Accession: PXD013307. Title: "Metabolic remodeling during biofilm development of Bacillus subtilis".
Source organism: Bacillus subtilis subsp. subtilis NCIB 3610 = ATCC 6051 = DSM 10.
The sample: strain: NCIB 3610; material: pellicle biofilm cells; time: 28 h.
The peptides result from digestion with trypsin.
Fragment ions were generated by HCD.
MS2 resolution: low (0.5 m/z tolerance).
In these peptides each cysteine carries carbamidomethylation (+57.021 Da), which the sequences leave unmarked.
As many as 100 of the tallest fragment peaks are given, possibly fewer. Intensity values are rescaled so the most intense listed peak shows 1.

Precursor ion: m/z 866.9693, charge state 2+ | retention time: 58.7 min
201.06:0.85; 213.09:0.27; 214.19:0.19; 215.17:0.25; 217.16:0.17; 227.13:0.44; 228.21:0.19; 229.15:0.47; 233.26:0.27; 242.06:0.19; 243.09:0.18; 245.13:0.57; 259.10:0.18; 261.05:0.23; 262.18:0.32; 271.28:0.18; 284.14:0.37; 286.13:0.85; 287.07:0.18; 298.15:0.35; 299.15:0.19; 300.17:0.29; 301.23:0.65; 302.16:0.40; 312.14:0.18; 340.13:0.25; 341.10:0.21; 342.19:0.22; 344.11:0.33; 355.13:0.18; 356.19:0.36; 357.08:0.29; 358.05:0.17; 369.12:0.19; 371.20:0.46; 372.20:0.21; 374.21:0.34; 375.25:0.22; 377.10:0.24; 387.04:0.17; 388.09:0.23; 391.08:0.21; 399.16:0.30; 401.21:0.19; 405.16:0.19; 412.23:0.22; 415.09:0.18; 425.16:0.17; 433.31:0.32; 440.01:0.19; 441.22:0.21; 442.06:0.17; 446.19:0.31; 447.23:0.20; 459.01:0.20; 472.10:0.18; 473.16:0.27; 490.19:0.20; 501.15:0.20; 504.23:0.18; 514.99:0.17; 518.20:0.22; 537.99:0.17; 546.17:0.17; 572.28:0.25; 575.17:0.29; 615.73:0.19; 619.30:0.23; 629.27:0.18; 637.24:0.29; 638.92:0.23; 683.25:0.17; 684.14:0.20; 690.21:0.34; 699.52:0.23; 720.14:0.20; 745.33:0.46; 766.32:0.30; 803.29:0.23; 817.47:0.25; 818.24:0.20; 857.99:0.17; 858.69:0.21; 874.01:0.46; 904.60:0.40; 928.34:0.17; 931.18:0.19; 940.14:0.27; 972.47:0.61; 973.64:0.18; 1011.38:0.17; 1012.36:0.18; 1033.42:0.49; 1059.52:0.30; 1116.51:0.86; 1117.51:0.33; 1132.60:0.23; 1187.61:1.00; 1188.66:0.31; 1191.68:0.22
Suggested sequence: GLDLFAGSGGLGIEALSR (almost certain, 99%)
Matched intensity: 25%
Cleavages seen: 10 of 17
From protein: Putative rRNA methyltransferase YlbH (ylbH, O34331)
Residues: 45-62
Neutral mass: 1731.924 Da
Order not shown by the fragments: G1-D3, G9-L11, G12-I13, A15-L16, S17-R18
Fragment annotation: y2 (262.18) | b3 (286.13) | a4 (371.20) | b4 (399.16) | y4 (446.19) | a5 (518.20) | b5 (546.17) | y5 (575.17) | y7 (745.33) | precursor-H2O++ (857.99) | y10 (972.47) | y10 iso1 (973.64) | y11 (1059.52) | y12 (1116.51) | y12 iso1 (1117.51) | y13 (1187.61) | y13 iso1 (1188.66)